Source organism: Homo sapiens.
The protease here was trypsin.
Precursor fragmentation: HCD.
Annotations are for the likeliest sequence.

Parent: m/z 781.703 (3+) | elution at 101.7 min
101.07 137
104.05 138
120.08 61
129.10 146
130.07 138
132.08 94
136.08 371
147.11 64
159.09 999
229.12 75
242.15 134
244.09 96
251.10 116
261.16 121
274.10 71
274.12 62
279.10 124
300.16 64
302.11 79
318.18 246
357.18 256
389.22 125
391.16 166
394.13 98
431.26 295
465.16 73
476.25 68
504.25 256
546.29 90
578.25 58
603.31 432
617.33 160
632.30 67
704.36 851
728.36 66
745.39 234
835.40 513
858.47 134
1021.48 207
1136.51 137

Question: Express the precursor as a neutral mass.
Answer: Multiplying (m/z − 1.00728) by 3 gives a neutral mass of 2342.087 Da.

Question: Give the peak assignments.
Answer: y1 = 147.11, y2 = 261.16, y3 = 318.18, y4 = 431.26, y5 = 546.29, y6 = 603.31, y7 = 704.36, y8 = 835.40, y9 = 1021.48, y10 = 1136.51, b2 = 229.12, b3 = 357.18, b4 = 504.25, b5 = 617.33, b6 = 745.39, b7 = 858.47, y1-H2O = 129.10, b6-NH3 = 728.36, a4 = 476.25, internal LQ = 242.15, internal DQ = 244.09, internal DY-CO = 251.10, internal TGD = 274.10, internal DW-CO = 274.12, internal DY = 279.10, internal LAD = 300.16, internal DW = 302.11, internal QFL = 389.22, internal DQF = 391.16, internal DYD = 394.13, internal ADYD = 465.16, Imm-Q = 101.07, Imm-M = 104.05, Imm-F = 120.08, Imm-Y = 136.08, Imm-W = 159.09

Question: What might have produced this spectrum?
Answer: IDQFLQLADYDWMTGDLGNK [confident]

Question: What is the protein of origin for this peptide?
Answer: Exocyst complex component 6B (EXOC6B, Q9Y2D4), residues 618 to 637.